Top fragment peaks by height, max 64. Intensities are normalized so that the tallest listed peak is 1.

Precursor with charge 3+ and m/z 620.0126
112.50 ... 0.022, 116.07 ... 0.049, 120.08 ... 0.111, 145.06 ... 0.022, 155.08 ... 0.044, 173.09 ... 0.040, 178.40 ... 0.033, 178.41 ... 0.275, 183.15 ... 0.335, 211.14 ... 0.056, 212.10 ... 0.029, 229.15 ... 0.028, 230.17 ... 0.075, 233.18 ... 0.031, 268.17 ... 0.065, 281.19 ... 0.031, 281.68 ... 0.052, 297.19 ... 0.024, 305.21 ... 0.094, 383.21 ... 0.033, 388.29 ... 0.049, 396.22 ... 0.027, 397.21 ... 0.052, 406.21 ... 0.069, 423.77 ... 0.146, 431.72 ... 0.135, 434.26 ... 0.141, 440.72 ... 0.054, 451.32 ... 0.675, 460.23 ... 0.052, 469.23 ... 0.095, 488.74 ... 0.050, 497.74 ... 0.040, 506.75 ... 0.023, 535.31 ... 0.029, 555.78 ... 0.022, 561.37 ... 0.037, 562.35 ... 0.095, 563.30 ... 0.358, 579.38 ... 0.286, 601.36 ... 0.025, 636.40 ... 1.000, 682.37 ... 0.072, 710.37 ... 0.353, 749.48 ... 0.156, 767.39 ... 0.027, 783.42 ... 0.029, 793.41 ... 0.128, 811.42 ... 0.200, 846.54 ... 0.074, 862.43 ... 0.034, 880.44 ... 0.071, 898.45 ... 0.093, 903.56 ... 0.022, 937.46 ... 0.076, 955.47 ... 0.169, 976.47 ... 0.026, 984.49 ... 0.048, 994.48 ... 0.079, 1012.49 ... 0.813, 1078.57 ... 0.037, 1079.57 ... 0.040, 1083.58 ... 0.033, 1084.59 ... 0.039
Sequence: (+304.21)-EEFTSGGPLGQK(+304.21) (almost certain)
Elemental formula: C70[13C]14H134N16[15N]4O26
Monoisotopic mass: 1857.0129 Da
Matched intensity: 80%
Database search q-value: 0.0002
Protein: Platelet-activating factor acetylhydrolase IB subunit beta (PAFAH1B1, P43034)
Protein positions: 77-88
Species: Homo sapiens
Stretches of unproven order: none
Fragment assignments:
112.50 ... 0.022 <?>, 116.07 ... 0.049 <?>, 120.08 ... 0.111 <Imm-F>, 145.06 ... 0.022 <internal SG>, 155.08 ... 0.044 <internal GP>, 173.09 ... 0.040 <?>, 178.40 ... 0.033 <?>, 178.41 ... 0.275 <?>, 183.15 ... 0.335 <internal PL-CO>, 211.14 ... 0.056 <internal PL>, 212.10 ... 0.029 <internal GGP>, 229.15 ... 0.028 <?>, 230.17 ... 0.075 <?>, 233.18 ... 0.031 <?>, 268.17 ... 0.065 <internal GPL>, 281.19 ... 0.031 <?>, 281.68 ... 0.052 <y2-NH3^2>, 297.19 ... 0.024 <?>, 305.21 ... 0.094 <tag ion>, 383.21 ... 0.033 <?>, 388.29 ... 0.049 <?>, 396.22 ... 0.027 <internal PLGQ>, 397.21 ... 0.052 <?>, 406.21 ... 0.069 <?>, 423.77 ... 0.146 <y5^2>, 431.72 ... 0.135 <?>, 434.26 ... 0.141 <b1>, 440.72 ... 0.054 <?>, 451.32 ... 0.675 <y1>, 460.23 ... 0.052 <?>, 469.23 ... 0.095 <?>, 488.74 ... 0.050 <?>, 497.74 ... 0.040 <?>, 506.75 ... 0.023 <?>, 535.31 ... 0.029 <a2>, 555.78 ... 0.022 <?>, 561.37 ... 0.037 <y2-H2O>, 562.35 ... 0.095 <y2-NH3>, 563.30 ... 0.358 <b2>, 579.38 ... 0.286 <y2>, 601.36 ... 0.025 <?>, 636.40 ... 1.000 <y3>, 682.37 ... 0.072 <a3>, 710.37 ... 0.353 <b3>, 749.48 ... 0.156 <y4>, 767.39 ... 0.027 <?>, 783.42 ... 0.029 <a4>, 793.41 ... 0.128 <b4-H2O>, 811.42 ... 0.200 <b4>, 846.54 ... 0.074 <y5>, 862.43 ... 0.034 <?>, 880.44 ... 0.071 <b5-H2O>, 898.45 ... 0.093 <b5>, 903.56 ... 0.022 <y6>, 937.46 ... 0.076 <b6-H2O>, 955.47 ... 0.169 <b6>, 976.47 ... 0.026 <?>, 984.49 ... 0.048 <a7>, 994.48 ... 0.079 <b7-H2O>, 1012.49 ... 0.813 <b7>, 1078.57 ... 0.037 <?>, 1079.57 ... 0.040 <?>, 1083.58 ... 0.033 <?>, 1084.59 ... 0.039 <?>

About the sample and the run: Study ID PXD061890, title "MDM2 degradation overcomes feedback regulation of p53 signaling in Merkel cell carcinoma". The origin of the sample is Homo sapiens. The digest was prepared with trypsin. Acquired on Orbitrap Fusion Lumos with HCD.